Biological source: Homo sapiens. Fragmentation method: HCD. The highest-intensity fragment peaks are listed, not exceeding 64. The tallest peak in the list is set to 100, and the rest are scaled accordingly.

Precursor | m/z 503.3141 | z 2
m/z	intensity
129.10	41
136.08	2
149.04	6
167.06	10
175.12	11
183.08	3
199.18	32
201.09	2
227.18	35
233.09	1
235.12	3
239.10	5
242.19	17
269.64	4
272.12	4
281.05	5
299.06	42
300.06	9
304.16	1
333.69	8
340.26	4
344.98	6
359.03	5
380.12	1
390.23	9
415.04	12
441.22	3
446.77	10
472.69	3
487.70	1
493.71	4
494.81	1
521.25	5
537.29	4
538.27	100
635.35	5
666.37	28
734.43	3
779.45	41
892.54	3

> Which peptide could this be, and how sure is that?
LLLKPHQ[Deamidated]R
Confidence: 90%
Not ruled out: LLIKPHQ[Deamidated]R [5%]
The sequence fits with Ile and with Leu.

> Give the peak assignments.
{"y_4+": 538.27, "y_6+": 779.45, "b_2+": 227.18, "a_2+": 199.18, "y_5+": 666.37, "internal LK": 242.19, "y_1+": 175.12, "y_7++": 446.77, "y_6++": 390.23, "y_5++": 333.69, "y_4-NH3+": 521.25, "y_4++": 269.64, "b_3+": 340.26, "y_3+": 441.22, "y_7+": 892.54, "internal PH": 235.12, "y_2+": 304.16}

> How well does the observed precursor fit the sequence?
Error in ppm: +0.5 (calculated m/z 503.3138).

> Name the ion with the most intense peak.
What appears at m/z 538.27 is y_4+, namely the last 4 residues (PHQR), charge 1+.

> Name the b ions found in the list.
b2 and b3.

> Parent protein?
Serine/threonine-protein kinase PLK1 (PLK1, P53350), residues 88 to 95; it is shared, with other genes numbering 1.